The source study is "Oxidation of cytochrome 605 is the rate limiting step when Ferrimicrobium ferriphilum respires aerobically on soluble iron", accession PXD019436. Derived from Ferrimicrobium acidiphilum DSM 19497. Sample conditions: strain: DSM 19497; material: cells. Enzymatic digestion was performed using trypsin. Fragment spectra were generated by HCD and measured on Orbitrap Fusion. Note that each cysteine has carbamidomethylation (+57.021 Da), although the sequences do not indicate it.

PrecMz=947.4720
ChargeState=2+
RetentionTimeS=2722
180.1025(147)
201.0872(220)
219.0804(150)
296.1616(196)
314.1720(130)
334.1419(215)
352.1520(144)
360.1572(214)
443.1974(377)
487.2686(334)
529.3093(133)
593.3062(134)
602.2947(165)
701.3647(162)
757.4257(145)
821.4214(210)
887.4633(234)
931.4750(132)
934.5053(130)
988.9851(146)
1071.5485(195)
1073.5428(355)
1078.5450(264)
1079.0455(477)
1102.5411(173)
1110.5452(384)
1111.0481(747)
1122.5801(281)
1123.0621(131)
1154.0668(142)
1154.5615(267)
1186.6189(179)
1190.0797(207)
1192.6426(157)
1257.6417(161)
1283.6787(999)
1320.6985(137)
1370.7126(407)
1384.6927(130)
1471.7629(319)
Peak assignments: y4 = 487.2686, y5 +D = 602.2947, y6 +V = 701.3647, y8 +SV = 887.4633, y9 +W = 1073.5428, y10 +I = 1186.6189, y11 +P = 1283.6787, y12 +S = 1370.7126, y13 +T = 1471.7629, b3 +STY = 352.1520, b3-H2O = 334.1419, VVD internal = 314.1720
Possible identities:
1. STYATSPIWSVVDGPWK (0.99)
Chemical formula: C89H128N20O26
Monoisotopic mass: 1892.9309 Da
Intensity explained: 37%
Bond coverage: 10 of 16
Precursor neutral mass: 1892.929 Da
Termini: one end was not made by the enzyme